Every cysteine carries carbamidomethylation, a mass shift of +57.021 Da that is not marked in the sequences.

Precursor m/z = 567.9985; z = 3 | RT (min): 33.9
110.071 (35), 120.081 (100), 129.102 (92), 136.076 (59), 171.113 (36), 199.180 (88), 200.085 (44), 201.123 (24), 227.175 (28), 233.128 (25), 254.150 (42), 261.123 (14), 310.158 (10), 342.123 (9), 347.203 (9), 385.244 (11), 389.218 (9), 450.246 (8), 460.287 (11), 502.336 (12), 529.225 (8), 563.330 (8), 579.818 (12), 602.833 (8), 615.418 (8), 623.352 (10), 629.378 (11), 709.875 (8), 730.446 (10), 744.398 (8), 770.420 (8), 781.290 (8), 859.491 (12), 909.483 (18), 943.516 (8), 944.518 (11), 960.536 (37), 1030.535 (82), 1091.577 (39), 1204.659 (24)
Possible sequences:
#1 IIATVLMTEDIKLNK	99%
Modified residues: none; Formula: C76H136N18O23S; Matched intensity: 38%; Cleavages seen: 8 of 14; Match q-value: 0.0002; Source protein: Eukaryotic translation initiation factor 4 gamma 1 (EIF4G1, Q04637); Protein positions: 715-729; Protein's organism: Homo sapiens; Precursor neutral mass: 1700.974 Da
Fragment ions:
- 502.336: y4
- 615.418: y5
- 730.446: y6
- 859.491: y7
- 960.536: y8
- 1091.577: y9
- 1204.659: y10
- 602.833: y10^2+
- 227.175: b2
- 129.102: y1-H2O
- 943.516: y8-NH3
- 199.180: a2
- 385.244: int IATV

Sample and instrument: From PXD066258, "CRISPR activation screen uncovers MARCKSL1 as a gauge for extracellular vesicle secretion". In terms of species, the sample is from Homo sapiens. Digestion of the proteins employed trypsin. Ion dissociation was performed by HCD.